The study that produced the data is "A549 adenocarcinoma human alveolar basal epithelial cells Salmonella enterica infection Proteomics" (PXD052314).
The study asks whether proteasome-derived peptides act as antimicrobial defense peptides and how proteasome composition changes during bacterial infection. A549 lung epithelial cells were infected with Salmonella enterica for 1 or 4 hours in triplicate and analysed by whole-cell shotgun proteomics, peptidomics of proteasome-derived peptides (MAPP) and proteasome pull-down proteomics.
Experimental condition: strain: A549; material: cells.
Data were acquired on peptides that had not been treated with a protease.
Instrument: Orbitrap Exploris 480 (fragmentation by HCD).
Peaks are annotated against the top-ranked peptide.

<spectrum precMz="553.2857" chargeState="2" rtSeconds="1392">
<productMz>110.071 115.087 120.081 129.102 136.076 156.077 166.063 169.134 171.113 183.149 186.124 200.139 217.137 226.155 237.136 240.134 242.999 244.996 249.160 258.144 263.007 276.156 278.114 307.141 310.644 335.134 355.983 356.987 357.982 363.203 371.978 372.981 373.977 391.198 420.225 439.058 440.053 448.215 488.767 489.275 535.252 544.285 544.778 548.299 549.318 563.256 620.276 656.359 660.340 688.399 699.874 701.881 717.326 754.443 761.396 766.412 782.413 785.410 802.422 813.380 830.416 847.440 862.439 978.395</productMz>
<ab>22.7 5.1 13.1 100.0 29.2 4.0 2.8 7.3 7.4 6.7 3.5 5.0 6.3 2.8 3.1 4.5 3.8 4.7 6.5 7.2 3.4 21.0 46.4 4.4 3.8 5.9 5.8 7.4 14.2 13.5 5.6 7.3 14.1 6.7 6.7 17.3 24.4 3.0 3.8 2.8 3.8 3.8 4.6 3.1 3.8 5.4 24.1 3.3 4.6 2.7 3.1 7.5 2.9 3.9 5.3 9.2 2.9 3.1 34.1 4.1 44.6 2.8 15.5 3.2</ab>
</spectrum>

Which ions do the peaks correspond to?
276.156  y2 +KE
563.256  b4
620.276  b5 +G
310.644  b5++
717.326  b6 +P
830.416  b7 +L
258.144  y2-H2O
813.380  b7-NH3
802.422  a7
544.285  precursor-H2O++
544.778  precursor-NH3++
136.076  imm Y

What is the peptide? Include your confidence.
RDYQGPLKE
P(correct): 95%

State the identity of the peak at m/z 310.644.
Identity of m/z 310.644: b5++ - the first 5 residues (RDYQG), charge 2+.